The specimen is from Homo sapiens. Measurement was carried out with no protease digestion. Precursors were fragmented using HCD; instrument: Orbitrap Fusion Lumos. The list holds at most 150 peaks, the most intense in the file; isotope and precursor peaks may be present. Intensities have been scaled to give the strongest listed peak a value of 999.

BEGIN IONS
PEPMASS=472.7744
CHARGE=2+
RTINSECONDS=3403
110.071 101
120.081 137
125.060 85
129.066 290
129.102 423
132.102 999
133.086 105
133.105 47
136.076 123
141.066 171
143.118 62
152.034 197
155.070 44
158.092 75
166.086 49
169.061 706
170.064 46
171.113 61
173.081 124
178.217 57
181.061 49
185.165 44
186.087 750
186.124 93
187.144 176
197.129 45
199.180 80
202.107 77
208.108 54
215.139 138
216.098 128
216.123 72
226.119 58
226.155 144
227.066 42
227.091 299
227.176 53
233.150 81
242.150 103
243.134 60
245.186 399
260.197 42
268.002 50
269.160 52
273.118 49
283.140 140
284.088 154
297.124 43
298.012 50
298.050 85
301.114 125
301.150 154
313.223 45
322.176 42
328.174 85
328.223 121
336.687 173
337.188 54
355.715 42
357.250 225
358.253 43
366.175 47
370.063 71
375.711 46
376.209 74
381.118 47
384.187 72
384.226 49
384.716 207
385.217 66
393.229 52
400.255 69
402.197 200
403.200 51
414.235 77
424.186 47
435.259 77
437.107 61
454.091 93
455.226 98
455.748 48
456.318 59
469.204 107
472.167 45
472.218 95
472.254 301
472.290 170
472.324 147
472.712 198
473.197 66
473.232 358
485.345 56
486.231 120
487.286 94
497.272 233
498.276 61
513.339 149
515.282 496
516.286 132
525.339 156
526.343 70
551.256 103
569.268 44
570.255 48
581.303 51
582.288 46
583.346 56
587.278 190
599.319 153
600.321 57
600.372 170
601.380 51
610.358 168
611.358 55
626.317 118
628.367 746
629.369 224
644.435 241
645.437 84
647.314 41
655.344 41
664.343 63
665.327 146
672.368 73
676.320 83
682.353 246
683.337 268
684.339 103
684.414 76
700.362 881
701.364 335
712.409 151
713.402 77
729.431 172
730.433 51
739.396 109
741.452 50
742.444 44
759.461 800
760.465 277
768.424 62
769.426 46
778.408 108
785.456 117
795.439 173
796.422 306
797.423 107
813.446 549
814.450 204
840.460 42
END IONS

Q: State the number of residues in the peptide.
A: 9 residues.

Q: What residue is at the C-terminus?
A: Leucine or isoleucine, i.e. L/I.

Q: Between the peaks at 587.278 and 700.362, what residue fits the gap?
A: A residue mass of 113.084, that of leucine or isoleucine (L/I), matches the observed gap of 113.084.

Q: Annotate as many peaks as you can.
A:
ion	m/z
y1 +I	132.102
y2 +L	245.186
y6	644.435
y7 +D	759.461
b2 +GQ	186.087
b3 +D	301.114
b5 +GK	486.231
b6 +T	587.278
b7 +L	700.362
b8 +L	813.446
y2-H2O	227.176
y7-H2O	741.452
y8-H2O^2	435.259
b2-NH3	169.061
b3-NH3	284.088
b5-NH3	469.204
b6-H2O	569.268
b6-NH3	570.255
b7-H2O	682.353
b7-NH3	683.337
b8-H2O	795.439
b8-NH3	796.422
a2	158.092
a3	273.118
a7	672.368
a8	785.456
int(GK)	186.124
int(TL-CO)	187.144
int(TL-H2O)	197.129
int(TL)	215.139
int(DGK)	301.150
int(TLL)	328.223
int(GKTL)	400.255
int(DGKT)	402.197
int(KTLL)	456.318
y1 M+1	133.105
b2-NH3 M+1	170.064
int(DGKT) M+1	403.200
y6 M+1	645.437
b7-NH3 M+1	684.339
b7 M+1	701.364
y7 M+1	760.465
b8-NH3 M+1	797.423
b8 M+1	814.450

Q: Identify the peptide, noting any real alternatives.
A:
1. GQDGKTLLI - 0.99

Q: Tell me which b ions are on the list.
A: b2, b3, b5, b6, b7 and b8.

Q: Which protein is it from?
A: A-kinase anchor protein 11 (AKAP11, Q9UKA4), residues 1804 to 1812.

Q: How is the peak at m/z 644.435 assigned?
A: The signal at m/z 644.435 is annotated y6: the last 6 residues (GKTLLI), charge 1+.

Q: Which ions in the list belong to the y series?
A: y1, y2, y6 and y7.